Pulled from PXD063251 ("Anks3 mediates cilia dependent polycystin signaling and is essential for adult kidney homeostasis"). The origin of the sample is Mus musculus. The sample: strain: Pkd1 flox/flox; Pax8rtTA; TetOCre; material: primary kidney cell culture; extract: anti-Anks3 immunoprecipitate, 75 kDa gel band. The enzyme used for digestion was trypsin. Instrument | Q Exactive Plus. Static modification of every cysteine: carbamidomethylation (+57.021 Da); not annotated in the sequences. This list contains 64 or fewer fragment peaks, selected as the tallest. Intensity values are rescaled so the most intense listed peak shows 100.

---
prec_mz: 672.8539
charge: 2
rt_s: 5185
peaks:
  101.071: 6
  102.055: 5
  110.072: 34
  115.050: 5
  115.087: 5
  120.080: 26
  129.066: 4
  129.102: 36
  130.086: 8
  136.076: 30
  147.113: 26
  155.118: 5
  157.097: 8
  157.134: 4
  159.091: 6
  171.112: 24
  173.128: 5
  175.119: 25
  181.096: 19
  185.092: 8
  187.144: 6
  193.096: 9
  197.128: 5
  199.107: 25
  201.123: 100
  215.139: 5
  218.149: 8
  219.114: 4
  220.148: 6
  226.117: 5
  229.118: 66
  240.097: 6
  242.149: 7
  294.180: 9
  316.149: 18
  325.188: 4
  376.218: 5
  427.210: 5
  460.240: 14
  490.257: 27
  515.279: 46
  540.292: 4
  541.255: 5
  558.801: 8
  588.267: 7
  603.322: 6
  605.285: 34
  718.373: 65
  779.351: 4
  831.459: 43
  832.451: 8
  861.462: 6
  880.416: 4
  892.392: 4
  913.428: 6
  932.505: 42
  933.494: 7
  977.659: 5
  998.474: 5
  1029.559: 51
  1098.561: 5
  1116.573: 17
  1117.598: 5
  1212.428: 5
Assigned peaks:
y1	147.113
y2	218.149
y4	376.218
y5	490.257
y6	605.285
y7	718.373
y8	831.459
y9	932.505
y10	1029.559
y10(2+)	515.279
y11	1116.573
y11(2+)	558.801
b2	229.118
b3	316.149
y1-18	129.102
y1-17	130.086
y6-17	588.267
y11-18	1098.561
a2	201.123
internal SP-28	157.097
internal PT-28	171.112
internal PT-18	181.096
internal SP	185.092
internal TL-28	187.144
internal TL-18	197.128
internal PT	199.107
internal TL	215.139
Match: DLSPTLLDNSAAK 99%
PTMs: none | Formula: C57H97N15O22 | Calculated mass: 1343.6933 Da | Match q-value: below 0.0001 | Source protein: CTTNBP2 N-terminal-like protein (Cttnbp2nl, Q99LJ0) | Protein positions: 486-498 | Protein's organism: Mus musculus | Observed mass: 1343.693 Da | Order not fixed by the main ion series: D1-L2, S10-A11